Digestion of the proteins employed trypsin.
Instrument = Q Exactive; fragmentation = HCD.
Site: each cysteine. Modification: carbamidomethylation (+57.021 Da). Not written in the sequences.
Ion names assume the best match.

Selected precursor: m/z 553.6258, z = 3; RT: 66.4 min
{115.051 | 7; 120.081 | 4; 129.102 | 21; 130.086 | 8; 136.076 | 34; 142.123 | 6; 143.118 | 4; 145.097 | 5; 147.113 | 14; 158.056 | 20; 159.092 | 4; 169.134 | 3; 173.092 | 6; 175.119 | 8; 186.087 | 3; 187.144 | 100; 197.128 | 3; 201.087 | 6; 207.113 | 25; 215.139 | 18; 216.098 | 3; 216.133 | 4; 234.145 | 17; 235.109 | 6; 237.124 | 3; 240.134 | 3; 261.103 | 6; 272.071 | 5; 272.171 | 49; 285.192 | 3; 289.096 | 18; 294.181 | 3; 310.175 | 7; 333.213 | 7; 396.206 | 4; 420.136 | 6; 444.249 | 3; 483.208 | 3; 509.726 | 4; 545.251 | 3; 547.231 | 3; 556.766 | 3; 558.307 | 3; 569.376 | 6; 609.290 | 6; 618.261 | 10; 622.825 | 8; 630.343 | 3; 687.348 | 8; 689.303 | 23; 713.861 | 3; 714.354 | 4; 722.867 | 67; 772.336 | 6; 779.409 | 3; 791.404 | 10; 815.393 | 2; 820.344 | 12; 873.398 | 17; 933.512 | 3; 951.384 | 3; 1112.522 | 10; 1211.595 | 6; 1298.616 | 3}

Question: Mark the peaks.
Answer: y1-H2O at 129.102, y1-NH3 at 130.086, y1 at 147.113, int AE-CO at 173.092, a2 at 187.144, b2-H2O at 197.128, int AE at 201.087, b2 at 215.139, y2-H2O at 216.133, y2 at 234.145, y3 at 333.213, y8++ at 444.249, y10++ at 558.307, y11++ at 622.825, y6 at 630.343, y12++ at 687.348, y13-H2O++ at 713.861, y13++ at 722.867, y14++ at 779.409

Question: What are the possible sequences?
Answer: TIAEELDRTPAEVSK
Chance of being right: 0.99

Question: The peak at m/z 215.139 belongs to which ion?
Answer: m/z 215.139 corresponds to b2, i.e. the first 2 residues (TI), charge 1+.

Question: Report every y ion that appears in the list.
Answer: y1, y2, y3, y6, y8, y10, y11, y12, y13 and y14.